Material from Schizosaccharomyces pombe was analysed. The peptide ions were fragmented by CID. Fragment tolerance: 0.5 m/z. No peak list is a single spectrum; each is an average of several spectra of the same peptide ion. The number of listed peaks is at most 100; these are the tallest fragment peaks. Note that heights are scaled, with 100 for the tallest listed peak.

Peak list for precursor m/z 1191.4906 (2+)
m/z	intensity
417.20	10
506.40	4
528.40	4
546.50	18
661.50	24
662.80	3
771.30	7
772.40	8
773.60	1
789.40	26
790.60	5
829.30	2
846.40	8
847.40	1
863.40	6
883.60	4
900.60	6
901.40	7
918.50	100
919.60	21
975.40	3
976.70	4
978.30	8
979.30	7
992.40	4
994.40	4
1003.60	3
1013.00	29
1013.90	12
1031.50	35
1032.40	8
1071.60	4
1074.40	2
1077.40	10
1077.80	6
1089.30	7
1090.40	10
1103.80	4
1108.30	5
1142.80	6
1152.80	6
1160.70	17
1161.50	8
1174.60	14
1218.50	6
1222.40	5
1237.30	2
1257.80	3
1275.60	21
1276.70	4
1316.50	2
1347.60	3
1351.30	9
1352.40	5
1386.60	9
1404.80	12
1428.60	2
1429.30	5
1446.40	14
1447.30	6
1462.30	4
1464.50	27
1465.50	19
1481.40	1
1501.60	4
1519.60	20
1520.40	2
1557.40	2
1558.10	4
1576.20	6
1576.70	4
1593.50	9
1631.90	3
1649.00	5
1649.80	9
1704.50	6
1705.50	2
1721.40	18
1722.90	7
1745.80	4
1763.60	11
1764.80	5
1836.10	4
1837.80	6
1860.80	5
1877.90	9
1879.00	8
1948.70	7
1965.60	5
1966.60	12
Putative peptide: DLEFNDEDEDEIEQDEIER
Probability: 99%
Formula: C97H144N24O46
Calculated monoisotopic mass: 2380.9667 Da
Cleavages seen: 14 of 18
Protein: 5'-3' exoribonuclease 1 (exo2, P40383)
Position in protein: 449-467
Order not shown by the fragments: D1-L2, D6-E7, I17-R19
Fragment ions:
  417.20 y3
  528.40 y4-H2O
  546.50 y4
  661.50 y5
  771.30 y6-H2O
  772.40 y6-NH3
  773.60 y6-NH3 13C
  789.40 y6
  790.60 y6 13C
  846.40 b7-NH3
  847.40 b7-NH3 13C
  863.40 b7
  901.40 y7-NH3
  918.50 y7
  919.60 y7 13C
  978.30 b8
  1013.00 y16++
  1031.50 y8
  1032.40 y8 13C
  1077.40 y17++
  1089.30 b9-H2O
  1090.40 b9-NH3
  1160.70 y9
  1161.50 y9 13C
  1222.40 b10
  1275.60 y10
  1276.70 y10 13C
  1351.30 b11
  1352.40 b11 13C
  1386.60 y11-H2O
  1404.80 y11
  1446.40 b12-H2O
  1447.30 b12-H2O 13C
  1464.50 b12
  1465.50 b12 13C
  1501.60 y12-H2O
  1519.60 y12
  1520.40 y12 13C
  1576.70 b13-NH3
  1593.50 b13
  1745.80 y14-H2O
  1763.60 y14
  1860.80 y15-NH3
  1877.90 y15
  1879.00 y15 13C
  1948.70 b16-NH3
  1965.60 b16